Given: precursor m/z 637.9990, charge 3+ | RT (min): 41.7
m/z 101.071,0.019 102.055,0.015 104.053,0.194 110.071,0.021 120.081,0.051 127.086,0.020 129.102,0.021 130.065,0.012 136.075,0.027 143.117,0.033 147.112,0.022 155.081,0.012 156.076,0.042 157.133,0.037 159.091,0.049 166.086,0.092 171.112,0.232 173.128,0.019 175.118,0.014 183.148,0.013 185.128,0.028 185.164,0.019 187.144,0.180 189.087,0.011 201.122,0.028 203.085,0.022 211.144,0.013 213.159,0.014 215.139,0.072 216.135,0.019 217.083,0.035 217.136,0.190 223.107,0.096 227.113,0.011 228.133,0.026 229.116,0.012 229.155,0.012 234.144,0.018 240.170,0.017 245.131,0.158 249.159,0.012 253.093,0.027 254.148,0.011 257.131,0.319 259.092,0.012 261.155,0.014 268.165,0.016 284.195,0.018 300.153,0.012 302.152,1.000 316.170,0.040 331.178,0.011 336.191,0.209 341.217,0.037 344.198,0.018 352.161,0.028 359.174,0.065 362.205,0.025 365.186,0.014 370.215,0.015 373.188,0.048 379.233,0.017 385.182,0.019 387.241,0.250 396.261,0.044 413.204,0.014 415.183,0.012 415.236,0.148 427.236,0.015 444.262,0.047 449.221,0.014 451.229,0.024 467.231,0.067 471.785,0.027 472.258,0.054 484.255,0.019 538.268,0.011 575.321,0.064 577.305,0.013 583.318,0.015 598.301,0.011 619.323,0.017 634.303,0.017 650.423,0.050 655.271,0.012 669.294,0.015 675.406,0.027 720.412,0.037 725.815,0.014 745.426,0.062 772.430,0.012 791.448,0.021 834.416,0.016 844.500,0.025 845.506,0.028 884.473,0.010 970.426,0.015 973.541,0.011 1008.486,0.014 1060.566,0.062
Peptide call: DHVVFEENPGLVTITGGK [90%]
Modifications: none
Molecular formula: C85H134N22O28
Calculated mass: 1910.9738 Da
Bonds covered: 10 of 17
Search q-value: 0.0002
Protein match: Glycerol-3-phosphate dehydrogenase SDP6, mitochondrial (SDP6, Q9SS48)
Residues: 421-438
Taxon: Arabidopsis thaliana
Neutral mass: 1910.975 Da
Order not shown by the fragments: D1-H2, E6-N8, G10-L11, V12-I14
Assignments: 102.06 is Imm-E, 110.07 is Imm-H, 120.08 is Imm-F, 129.10 is y1-H2O, 147.11 is y1, 253.09 is b2, 261.16 is y3, 352.16 is b3, 362.21 is y4, 451.23 is b4, 471.79 is y10²⁺, 598.30 is b5, 675.41 is y7, 845.51 is y9, 970.43 is b8
Probably co-isolated: TLSEVGLPIMSK, charge 2, m/z 637.85; its peaks: 215.14 is b2, 234.14 is y2, 365.19 is y3, 575.32 is y5, 745.43 is y7, 844.50 is y8, 973.54 is y9, 1060.57 is y10

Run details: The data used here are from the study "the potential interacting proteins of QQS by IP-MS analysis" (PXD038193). The sample analysed here came from Arabidopsis thaliana. Sample details: material: anthers; time: flower stage 12-15; genotype: wild type; extract: anti-FLAG immunoprecipitation. Proteolysis was carried out with trypsin. Instrument = LTQ; fragmentation = HCD.